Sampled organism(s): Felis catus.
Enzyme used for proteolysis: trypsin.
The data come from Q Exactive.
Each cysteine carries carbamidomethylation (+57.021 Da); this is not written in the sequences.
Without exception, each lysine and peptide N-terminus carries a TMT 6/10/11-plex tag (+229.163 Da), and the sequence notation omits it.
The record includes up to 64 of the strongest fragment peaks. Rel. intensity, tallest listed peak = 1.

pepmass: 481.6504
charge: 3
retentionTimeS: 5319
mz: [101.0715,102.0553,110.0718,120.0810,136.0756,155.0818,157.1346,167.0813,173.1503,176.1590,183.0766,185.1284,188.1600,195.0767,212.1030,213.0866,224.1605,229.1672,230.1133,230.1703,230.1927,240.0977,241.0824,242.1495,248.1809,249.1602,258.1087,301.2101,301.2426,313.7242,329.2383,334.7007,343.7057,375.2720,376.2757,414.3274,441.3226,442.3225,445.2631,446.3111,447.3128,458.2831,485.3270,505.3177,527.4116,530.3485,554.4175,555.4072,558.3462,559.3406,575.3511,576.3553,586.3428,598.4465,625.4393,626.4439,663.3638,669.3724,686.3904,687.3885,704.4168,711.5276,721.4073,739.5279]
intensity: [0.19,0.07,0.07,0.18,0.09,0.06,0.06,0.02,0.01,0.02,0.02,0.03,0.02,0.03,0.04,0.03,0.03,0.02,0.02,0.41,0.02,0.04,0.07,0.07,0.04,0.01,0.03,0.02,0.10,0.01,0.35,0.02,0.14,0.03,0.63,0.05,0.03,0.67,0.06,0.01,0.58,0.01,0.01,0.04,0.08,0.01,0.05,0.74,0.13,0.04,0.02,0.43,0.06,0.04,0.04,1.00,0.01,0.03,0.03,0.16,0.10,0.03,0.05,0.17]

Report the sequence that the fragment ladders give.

Precursor: m/z 481.6504; charge: 3+; neutral mass: 1441.929 Da.

Series: y; read from: C-terminus; start: water plus a proton (19.018):
y1 376.2757: +357.2579 = K(+229.16)
y2 447.3128: +71.0371 = A
y3 576.3553: +129.0425 = E
y4 704.4168: +128.0615 = Q
Remaining mass between the last y ion and MH+: 738.52 = residues not identified by this step

The b ladder begins at 1.007 (a proton) and is read from the N-terminus:
b1 329.2383: +328.2310 = V with the terminal +229.16
b2 442.3225: +113.0842 = L/I
b3 555.4072: +113.0847 = L/I
b4 626.4439: +71.0367 = A
b5 739.5279: +113.0840 = L/I

Record: peptide VLIALQEAK, matched; mass 1441.927 Da, calculated. The ladders do not distinguish L from I.

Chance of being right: 0.99
Ion assignments: {"b4": 626.4439, "b3": 555.4072, "b2": 442.3225, "y1": 376.2757, "y2": 447.3128, "y3": 576.3553, "whole tag": 230.1703, "b1": 329.2383, "imm. Q": 101.0715, "b5": 739.5279, "y4-NH3": 687.3885, "y4-H2O 2+": 343.7057, "y3-H2O": 558.3462, "a1": 301.2426, "y4": 704.4168, "a3": 527.4116, "imm. E": 102.0553, "internal LQ": 242.1495, "internal IA-CO": 157.1346, "a2": 414.3274, "a4": 598.4465, "internal QE-H2O": 240.0977, "y2 2+": 224.1605, "internal QE": 258.1087, "internal IA": 185.1284, "internal QE-CO": 230.1133}